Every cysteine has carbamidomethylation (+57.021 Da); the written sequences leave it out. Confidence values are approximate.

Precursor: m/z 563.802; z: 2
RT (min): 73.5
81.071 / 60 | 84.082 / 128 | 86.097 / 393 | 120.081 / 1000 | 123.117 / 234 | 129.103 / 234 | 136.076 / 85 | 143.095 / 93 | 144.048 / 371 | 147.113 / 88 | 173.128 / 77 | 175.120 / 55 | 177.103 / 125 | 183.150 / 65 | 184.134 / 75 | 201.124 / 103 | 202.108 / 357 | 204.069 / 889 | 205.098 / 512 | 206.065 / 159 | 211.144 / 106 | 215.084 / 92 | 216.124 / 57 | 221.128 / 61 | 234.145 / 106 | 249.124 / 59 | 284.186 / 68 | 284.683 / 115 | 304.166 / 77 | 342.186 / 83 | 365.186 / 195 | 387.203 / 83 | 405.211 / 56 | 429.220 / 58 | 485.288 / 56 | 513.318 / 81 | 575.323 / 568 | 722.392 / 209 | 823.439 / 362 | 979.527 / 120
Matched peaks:
147.11 → y1+ +K
234.15 → y2+ +S
365.19 → y3+ +M
575.32 → y5+ +PI
722.39 → y6+ +F
823.44 → y7+ +T
979.53 → y9+ +GV
205.10 → b2+ +FG
304.17 → b3+ +V
405.21 → b4+ +T
129.10 → y1-H2O+
387.20 → b4-H2O+
177.10 → a2+
173.13 → int. VT-CO
183.15 → int. PI-CO
201.12 → int. VT
211.14 → int. PI
221.13 → int. TF-CO
249.12 → int. TF
342.19 → int. PIM
429.22 → int. PIMS
84.08 → immonium K-NH3
86.10 → immonium L/I
120.08 → immonium F
Likeliest peptide: FGVTFPIMSK
Match confidence: very strong, 99%
Runners-up: -
Modifications: none
Explained intensity: 63%
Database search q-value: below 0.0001
From protein: Glutathione peroxidase (GPX, D8LUB8)
Protein positions: 108-117
Protein's organism: Ectocarpus siliculosus
Order not fixed by the main ion series: P6-I7

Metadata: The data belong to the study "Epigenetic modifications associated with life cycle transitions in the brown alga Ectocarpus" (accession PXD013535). Organism of origin: Ectocarpus siliculosus. Experimental condition: strain: Ec32; material: histones from isolated nuclei; extract: acid-extracted histones, SDS-PAGE gel band, protease digest. The proteins underwent trypsin digestion. These are HCD spectra acquired on Q Exactive HF-X.